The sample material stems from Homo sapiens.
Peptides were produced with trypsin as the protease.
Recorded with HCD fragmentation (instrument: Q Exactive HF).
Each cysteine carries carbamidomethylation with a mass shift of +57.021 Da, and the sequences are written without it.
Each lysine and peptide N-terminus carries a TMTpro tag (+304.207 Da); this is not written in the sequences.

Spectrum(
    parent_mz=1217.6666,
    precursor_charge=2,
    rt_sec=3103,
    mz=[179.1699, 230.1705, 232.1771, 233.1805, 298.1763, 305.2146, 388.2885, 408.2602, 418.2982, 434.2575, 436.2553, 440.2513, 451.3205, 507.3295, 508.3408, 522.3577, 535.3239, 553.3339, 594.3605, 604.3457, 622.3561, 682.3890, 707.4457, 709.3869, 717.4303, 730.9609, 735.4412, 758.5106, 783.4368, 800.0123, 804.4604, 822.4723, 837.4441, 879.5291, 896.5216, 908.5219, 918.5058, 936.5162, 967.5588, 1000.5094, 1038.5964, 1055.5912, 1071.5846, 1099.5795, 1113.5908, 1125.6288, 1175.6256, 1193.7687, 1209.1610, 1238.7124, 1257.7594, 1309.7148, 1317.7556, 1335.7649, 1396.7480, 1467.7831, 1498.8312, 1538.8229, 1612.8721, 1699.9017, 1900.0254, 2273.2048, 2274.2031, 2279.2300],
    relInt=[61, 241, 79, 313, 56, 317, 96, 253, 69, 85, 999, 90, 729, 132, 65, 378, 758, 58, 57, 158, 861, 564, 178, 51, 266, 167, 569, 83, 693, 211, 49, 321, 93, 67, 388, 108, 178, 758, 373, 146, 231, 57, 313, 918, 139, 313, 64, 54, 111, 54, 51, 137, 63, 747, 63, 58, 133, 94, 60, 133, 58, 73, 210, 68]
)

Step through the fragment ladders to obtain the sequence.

Neutral precursor mass: 2433.319 Da, from m/z 1217.6666 at charge 2+.

Beginning at water plus a proton (19.018), read the y ions from the C-terminus:
y1 451.3205: +432.3027 = K(+304.21)
y2 522.3577: +71.0372 = A
y3 682.3890: +160.0313 = C(+57.02)
y4 783.4368: +101.0478 = T
y5 896.5216: +113.0848 = L/I
y6 967.5588: +71.0372 = A
y7 1038.5964: +71.0376 = A
y8 1125.6288: +87.0324 = S
y9 1238.7124: +113.0836 = L/I
y10 1335.7649: +97.0525 = P
y11 1498.8312: +163.0663 = Y
y12 1612.8721: +114.0409 = N
y13 1699.9017: +87.0296 = S
y15 1900.0254: +200.1237 = possibly L/I + S, or T + V (order not shown)
Subtracting the last y ion from MH+: 534.30 = possibly E + T, or M + V, after taking off the terminal +304.21 (order not shown)

The b series is read from the N-terminus and starts from a proton (1.007):
b1 436.2553: +435.2480 = M with the terminal +304.21
b2 535.3239: +99.0686 = V
b3 622.3561: +87.0322 = S
b4 735.4412: +113.0851 = L/I
b5 822.4723: +87.0311 = S
b6 936.5162: +114.0439 = N
b7 1099.5795: +163.0633 = Y
b9 1309.7148: +210.1353 = possibly L/I + P (order not shown)
b10 1396.7480: +87.0332 = S
b11 1467.7831: +71.0351 = A
b12 1538.8229: +71.0398 = A

Result: MVSISNYPLSAALTCAK, 2433.326 Da (calculated). Note that the steps do not separate L from I.

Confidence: 0.99
Fragment matches: 451.32 is y1+, 522.36 is y2+, 682.39 is y3+, 783.44 is y4+, 896.52 is y5+, 967.56 is y6+, 1038.60 is y7+, 1125.63 is y8+, 1238.71 is y9+, 1335.76 is y10+, 1498.83 is y11+, 1612.87 is y12+, 1699.90 is y13+, 1900.03 is y15+, 436.26 is b1+, 535.32 is b2+, 622.36 is b3+, 735.44 is b4+, 822.47 is b5+, 936.52 is b6+, 1099.58 is b7+, 1309.71 is b9+, 1396.75 is b10+, 1467.78 is b11+, 1538.82 is b12+, 1317.76 is y10-H2O+, 604.35 is b3-H2O+, 717.43 is b4-H2O+, 804.46 is b5-H2O+, 918.51 is b6-H2O+, 408.26 is a1+, 507.33 is a2+, 594.36 is a3+, 707.45 is a4+, 908.52 is a6+, 1071.58 is a7+, 1209.16 is precursor-NH3++, 298.18 is internal PLS, 440.25 is internal PLSAA, 553.33 is internal PLSAAL, 305.21 is whole tag